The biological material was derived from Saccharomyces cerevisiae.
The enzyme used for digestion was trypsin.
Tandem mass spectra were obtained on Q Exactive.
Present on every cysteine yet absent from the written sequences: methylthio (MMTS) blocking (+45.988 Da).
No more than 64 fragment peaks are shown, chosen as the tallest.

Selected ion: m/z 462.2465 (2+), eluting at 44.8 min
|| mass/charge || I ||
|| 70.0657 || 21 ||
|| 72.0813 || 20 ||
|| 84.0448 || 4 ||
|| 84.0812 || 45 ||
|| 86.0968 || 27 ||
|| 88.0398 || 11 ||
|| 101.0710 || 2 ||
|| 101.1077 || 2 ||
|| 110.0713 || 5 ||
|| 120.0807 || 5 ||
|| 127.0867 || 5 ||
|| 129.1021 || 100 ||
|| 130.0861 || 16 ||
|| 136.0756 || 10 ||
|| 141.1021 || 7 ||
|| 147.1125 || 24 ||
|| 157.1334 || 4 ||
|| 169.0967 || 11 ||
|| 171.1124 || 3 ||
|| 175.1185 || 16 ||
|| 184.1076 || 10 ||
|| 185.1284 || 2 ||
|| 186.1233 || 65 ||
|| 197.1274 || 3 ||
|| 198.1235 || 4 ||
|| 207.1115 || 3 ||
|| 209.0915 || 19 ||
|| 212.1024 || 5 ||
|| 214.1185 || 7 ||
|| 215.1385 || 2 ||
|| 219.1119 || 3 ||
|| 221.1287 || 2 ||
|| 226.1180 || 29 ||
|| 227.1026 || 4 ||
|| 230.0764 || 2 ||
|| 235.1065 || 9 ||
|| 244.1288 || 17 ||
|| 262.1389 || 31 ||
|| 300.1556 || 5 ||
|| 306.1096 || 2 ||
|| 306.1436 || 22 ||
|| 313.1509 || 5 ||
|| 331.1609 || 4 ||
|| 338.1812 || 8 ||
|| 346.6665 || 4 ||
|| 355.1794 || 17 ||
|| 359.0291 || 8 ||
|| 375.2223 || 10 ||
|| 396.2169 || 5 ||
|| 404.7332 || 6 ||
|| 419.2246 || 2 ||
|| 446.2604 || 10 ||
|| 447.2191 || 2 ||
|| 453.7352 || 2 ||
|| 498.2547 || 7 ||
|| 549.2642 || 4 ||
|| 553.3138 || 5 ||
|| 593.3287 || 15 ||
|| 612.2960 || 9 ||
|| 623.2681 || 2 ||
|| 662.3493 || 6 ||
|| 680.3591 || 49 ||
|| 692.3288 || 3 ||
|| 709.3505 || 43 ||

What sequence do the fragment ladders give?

Precursor record: m/z 462.2465 | charge 2+ | neutral mass 922.478 Da.

For the y series, read from the C-terminus and start from water plus a proton (19.018):
y1 147.1125: +128.0947 = K
y2 262.1389: +115.0264 = D
y3 375.2223: +113.0834 = L/I
y4 446.2604: +71.0381 = A
y5 593.3287: +147.0683 = F
y6 680.3591: +87.0304 = S
Remaining mass between the last y ion and MH+: 243.13 = a gap that fits D + K, or R + S (order open)

b series, N-terminal end first, starting from the mass of a proton (1.007):
b2 244.1288: +243.1215 = a gap that fits D + K, or R + S (order open)
b3 331.1609: +87.0321 = S
b5 549.2642: +218.1033 = a gap that fits A + F (order open)
b6 662.3493: +113.0851 = L/I
MH+ minus water minus the last b ion: 243.13 = a gap that fits D + K, or R + S (order open)

From these steps alone: [gap 243.1215]SFALDK. Read L as L or I.

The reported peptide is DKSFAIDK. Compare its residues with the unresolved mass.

243.1215 = DK (calculated 243.122)
Its calculated mass is 922.476 Da, and the precursor gives 922.478.

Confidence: very strong, 99%
Ions assigned:
  84.0812 imm. K-NH3
  86.0968 imm. L/I
  88.0398 a1
  101.1077 imm. K
  120.0807 imm. F
  129.1021 y1-H2O
  130.0861 y1-NH3
  147.1125 y1
  226.1180 b2-H2O
  227.1026 b2-NH3
  244.1288 b2
  262.1389 y2
  300.1556 AID internal
  306.1436 SFA internal
  313.1509 b3-H2O
  331.1609 b3
  375.2223 y3
  396.2169 y7-NH3 2+
  404.7332 y7 2+
  419.2246 SFAI internal
  446.2604 y4
  453.7352 precursor-NH3 2+
  549.2642 b5
  593.3287 y5
  662.3493 b6
  680.3591 y6